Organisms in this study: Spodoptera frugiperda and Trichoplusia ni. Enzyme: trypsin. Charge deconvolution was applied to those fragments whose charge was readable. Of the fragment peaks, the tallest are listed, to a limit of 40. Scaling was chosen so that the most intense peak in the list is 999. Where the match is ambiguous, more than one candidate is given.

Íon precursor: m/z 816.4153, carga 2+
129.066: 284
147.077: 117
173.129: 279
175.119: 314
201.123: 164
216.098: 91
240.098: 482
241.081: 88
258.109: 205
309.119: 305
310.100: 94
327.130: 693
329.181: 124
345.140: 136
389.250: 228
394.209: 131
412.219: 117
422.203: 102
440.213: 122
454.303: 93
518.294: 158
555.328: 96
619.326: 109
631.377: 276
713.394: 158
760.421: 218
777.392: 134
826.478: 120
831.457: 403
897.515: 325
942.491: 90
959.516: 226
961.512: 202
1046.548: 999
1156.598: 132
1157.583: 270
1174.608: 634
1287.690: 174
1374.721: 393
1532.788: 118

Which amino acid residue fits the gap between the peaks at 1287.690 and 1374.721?
The gap equals 87.031 and corresponds to serine (S), which has a residue mass of 87.032.

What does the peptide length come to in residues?
14 amino acid residues.

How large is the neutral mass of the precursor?
1630.816 Da, which is the difference m/z − 1.00728 multiplied by 2.

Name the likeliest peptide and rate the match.
  EQSLQSQAELETLR (confidence 0.99)

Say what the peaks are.
175.119: y1 +R
389.250: y3 +TL
518.294: y4 +E
631.377: y5 +L
760.421: y6 +E
831.457: y7 +A
959.516: y8 +Q
1046.548: y9 +S
1174.608: y10 +Q
1287.690: y11 +L
1374.721: y12 +S
258.109: b2 +EQ
345.140: b3 +S
942.491: y8-17
1156.598: y10-18
1157.583: y10-17
240.098: b2-18
241.081: b2-17
327.130: b3-18
440.213: b4-18
173.129: int(SL-28)
201.123: int(SL)
216.098: int(QS)
329.181: int(QSL)

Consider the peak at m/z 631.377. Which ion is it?
The peak at m/z 631.377 comes from y5, that is, the last 5 residues (LETLR), charge 1+.

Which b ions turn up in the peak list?
b2 and b3.

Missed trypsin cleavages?
No.

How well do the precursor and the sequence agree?
m/z calculated: 816.4154. Resulting error: -0.1 ppm.